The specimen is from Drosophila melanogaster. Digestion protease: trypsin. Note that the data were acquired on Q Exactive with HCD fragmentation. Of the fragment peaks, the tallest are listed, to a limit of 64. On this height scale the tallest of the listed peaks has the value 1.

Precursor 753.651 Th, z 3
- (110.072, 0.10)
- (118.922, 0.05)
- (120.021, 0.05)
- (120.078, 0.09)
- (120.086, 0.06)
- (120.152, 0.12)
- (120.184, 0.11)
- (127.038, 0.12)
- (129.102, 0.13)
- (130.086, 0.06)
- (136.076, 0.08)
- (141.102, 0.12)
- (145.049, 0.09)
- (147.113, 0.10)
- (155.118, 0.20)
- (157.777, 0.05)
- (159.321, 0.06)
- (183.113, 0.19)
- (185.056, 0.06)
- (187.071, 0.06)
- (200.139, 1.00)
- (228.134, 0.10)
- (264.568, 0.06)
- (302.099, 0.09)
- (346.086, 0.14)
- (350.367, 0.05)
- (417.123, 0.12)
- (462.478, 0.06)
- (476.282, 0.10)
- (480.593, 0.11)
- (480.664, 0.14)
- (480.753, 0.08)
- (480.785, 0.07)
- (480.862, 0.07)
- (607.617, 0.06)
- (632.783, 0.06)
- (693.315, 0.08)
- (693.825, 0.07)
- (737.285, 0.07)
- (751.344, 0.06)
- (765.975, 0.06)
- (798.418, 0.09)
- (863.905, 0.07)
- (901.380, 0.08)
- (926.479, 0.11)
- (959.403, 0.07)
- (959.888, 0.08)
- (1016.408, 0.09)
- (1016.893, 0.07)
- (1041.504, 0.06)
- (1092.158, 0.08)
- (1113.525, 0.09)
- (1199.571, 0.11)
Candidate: NIDDDADDADSADQGQHNSKK, 90%
Modified residues: none
Molecular formula: C87H135N29O42
Explained intensity: 45%
Bond coverage: 8 of 20
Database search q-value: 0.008
Observed mass: 2257.931 Da
Residues whose order the peaks leave open: N1-I2, D5-D10, S11-A12, G15-H17, N18-K20
What each peak is: y(1) = 147.113 | y(4) = 476.282 | y(7) = 798.418 | y(8) = 926.479 | y(9) = 1041.504 | y(11) = 1199.571 | y(17)++ = 901.380 | y(19)++ = 1016.408 | b(2) = 228.134 | y(1)-H2O = 129.102 | y(1)-NH3 = 130.086 | a(2) = 200.139 | int(DDA) = 302.099 | int(DDD) = 346.086 | int(DDDA) = 417.123 | imm(H) = 110.072